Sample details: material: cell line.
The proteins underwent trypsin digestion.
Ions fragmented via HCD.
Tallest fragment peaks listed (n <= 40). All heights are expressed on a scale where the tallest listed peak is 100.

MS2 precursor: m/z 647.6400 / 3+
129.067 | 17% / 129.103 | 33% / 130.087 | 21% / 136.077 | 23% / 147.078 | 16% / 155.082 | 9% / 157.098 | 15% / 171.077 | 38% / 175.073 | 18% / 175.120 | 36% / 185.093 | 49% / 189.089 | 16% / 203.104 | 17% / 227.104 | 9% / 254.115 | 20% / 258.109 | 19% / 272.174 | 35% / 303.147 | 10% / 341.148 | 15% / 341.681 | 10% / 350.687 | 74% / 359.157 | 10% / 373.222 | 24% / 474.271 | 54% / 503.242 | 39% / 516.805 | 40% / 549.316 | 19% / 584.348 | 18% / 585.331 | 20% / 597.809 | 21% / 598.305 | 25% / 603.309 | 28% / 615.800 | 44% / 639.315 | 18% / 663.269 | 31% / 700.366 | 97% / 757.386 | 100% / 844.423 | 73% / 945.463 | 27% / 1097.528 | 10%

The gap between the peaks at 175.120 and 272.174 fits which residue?
The step is 97.054; proline (P) has residue mass 97.053 and matches it.

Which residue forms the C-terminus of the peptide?
Arginine, written R.

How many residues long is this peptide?
It contains 20 residues.

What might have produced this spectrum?
SSTTSAATTSTTSGPETTPR (90%)

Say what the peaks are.
175.120 y1; 272.174 y2; 373.222 y3; 474.271 y4; 603.309 y5; 700.366 y6; 350.687 y6++; 757.386 y7; 844.423 y8; 945.463 y9; 175.073 b2; 341.681 y6-H2O++; 258.109 b3-H2O; 359.157 b4-H2O; 147.078 a2; 155.082 internal GP; 171.077 internal ST-H2O; 185.093 internal TT-H2O; 189.089 internal ST; 203.104 internal TT; 227.104 internal PE

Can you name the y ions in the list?
y1, y2, y3, y4, y5, y6, y7, y8 and y9.

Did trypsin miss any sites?
Missed cleavages: none.

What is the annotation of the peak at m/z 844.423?
m/z 844.423, ion y8, the last 8 residues (SGPETTPR), charge 1+.